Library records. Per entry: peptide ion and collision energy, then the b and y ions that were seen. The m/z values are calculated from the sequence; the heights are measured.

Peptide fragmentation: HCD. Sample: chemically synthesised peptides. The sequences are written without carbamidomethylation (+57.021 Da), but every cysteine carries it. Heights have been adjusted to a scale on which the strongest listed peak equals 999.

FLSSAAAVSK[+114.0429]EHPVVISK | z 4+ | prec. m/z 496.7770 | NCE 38
(234.145 999) [y2]
(619.349 659) [y10²⁺]
(642.419 619) [y6]
(147.113 490) [y1]
(347.229 400) [y3]
(261.160 280) [b2]
(446.297 230) [y4]
(668.883 210) [y11²⁺]
(779.477 180) [y7]
(908.520 180) [y8]
(575.833 150) [y9²⁺]
(704.401 140) [y12²⁺]
(1237.690 130) [y10]
(321.713 110) [y6²⁺]
(506.261 70) [b5]
(545.366 70) [y5]
(577.298 70) [b6]
(739.920 70) [y13²⁺]
(348.192 50) [b3]
(603.312 40) [b11²⁺]
(775.438 40) [y14²⁺]
(834.436 40) [b9]
(1150.658 40) [y9]
(648.335 30) [b7]
(448.230 20) [b12³⁺]
(1407.795 20) [y12]

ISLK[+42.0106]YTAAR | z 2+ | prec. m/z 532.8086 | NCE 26
(581.304 999) [y5]
(432.751 679) [y7²⁺]
(751.410 589) [y6]
(476.267 410) [y8²⁺]
(201.123 390) [b2]
(864.494 390) [y7]
(951.526 370) [y8]
(418.241 290) [y4]
(376.208 170) [y6²⁺]
(484.313 140) [b4]
(317.193 90) [y3]
(246.156 60) [y2]
(175.119 40) [y1]
(647.376 30) [b5]
(314.207 20) [b3]

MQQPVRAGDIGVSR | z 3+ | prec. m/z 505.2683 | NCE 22
(627.849 999) [y12²⁺]
(563.820 823) [y11²⁺]
(260.106 309) [b2]
(691.879 176) [y13²⁺]
(388.165 118) [b3]
(418.241 59) [y4]
(531.325 44) [y5]
(465.759 29) [y9²⁺]
(492.240 29) [b9²⁺]

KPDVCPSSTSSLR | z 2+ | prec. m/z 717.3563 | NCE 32
(834.432 999) [y8]
(994.462 679) [y9]
(1305.610 509) [y12]
(1208.558 420) [y11]
(1093.531 360) [y10]
(653.309 340) [y12²⁺]
(226.155 230) [b2]
(600.281 170) [b5]
(440.250 150) [b4]
(341.182 120) [b3]
(175.119 90) [y1]
(497.735 60) [y9²⁺]
(737.379 50) [y7]
(650.347 40) [y6]
(462.267 30) [y4]
(563.315 30) [y5]
(375.235 20) [y3]
(1259.594 20) [b12]

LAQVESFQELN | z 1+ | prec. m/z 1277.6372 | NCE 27
(1032.500 999) [b9]
(903.457 470) [b8]
(628.330 420) [b6]
(1145.584 420) [b10]
(313.187 380) [b3]
(775.398 380) [b7]
(541.298 360) [b5]
(412.255 240) [b4]
(503.246 200) [y4]
(650.314 170) [y5]
(737.346 130) [y6]
(866.389 120) [y7]
(375.187 70) [y3]
(965.457 70) [y8]
(1093.516 60) [y9]
(246.145 50) [y2]
(133.061 40) [y1]
(185.128 20) [b2]

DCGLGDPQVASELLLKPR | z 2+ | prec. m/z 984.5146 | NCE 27
(1350.810 999) [y12]
(675.909 869) [y12²⁺]
(618.219 440) [b6]
(272.172 400) [y2]
(333.086 350) [b3]
(1026.631 310) [y9]
(927.001 270) [y17²⁺]
(400.267 260) [y3]
(1522.859 170) [y14]
(446.170 160) [b4]
(846.986 160) [y16²⁺]
(955.594 160) [y8]
(942.399 150) [b9]
(761.933 130) [y14²⁺]
(276.065 110) [b2]
(513.351 110) [y4]
(626.435 110) [y5]
(1125.699 110) [y10]
(818.475 100) [y15²⁺]
(503.192 90) [b5]
(1013.436 90) [b10]
(843.330 70) [b8]
(175.119 60) [y1]
(733.422 60) [y13²⁺]
(1568.762 60) [b15]
(739.519 50) [y6]
(1455.678 50) [b14]
(1465.837 50) [y13]
(1253.758 40) [y11]
(1342.594 30) [b13]
(1692.964 20) [y16]

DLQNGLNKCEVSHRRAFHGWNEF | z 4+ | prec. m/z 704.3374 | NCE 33
(166.086 999) [y1]
(229.118 480) [b2]
(802.726 307) [b20³⁺]
(840.740 211) [b21³⁺]
(357.177 135) [b3]
(820.058 115) [y20³⁺]
(782.043 96) [y19³⁺]
(883.754 96) [b22³⁺]
(966.440 96) [y15²⁺]
(1087.509 96) [y17²⁺]
(721.692 77) [b18³⁺]
(862.744 77) [y21³⁺]
(1030.487 77) [y16²⁺]
(687.327 58) [y16³⁺]
(748.352 58) [b13²⁺]
(821.903 58) [y13²⁺]
(1172.561 58) [y19²⁺]
(471.220 38) [b4]
(528.241 38) [b5]
(725.341 38) [y17³⁺]
(740.700 38) [b19³⁺]
(755.368 38) [b7]
(772.369 38) [y12²⁺]
(886.424 38) [y14²⁺]
(409.172 19) [y3]
(763.036 19) [y18³⁺]
(826.402 19) [b14²⁺]

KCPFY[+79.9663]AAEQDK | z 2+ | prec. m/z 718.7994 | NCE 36
(1148.466 999) [y9]
(289.133 573) [b2]
(574.737 475) [y9²⁺]
(661.315 377) [y6]
(590.278 344) [y5]
(904.345 295) [y7]
(262.140 246) [y2]
(1051.413 246) [y8]
(519.241 213) [y4]
(147.113 197) [y1]
(390.198 180) [y3]
(776.284 115) [b5]
(526.210 66) [y8²⁺]
(654.752 66) [y10²⁺]
(1047.401 66) [b8]
(1308.497 66) [y10]
(847.321 49) [b6]
(918.358 49) [b7]
(645.747 33) [b10²⁺]
(1290.486 33) [b10]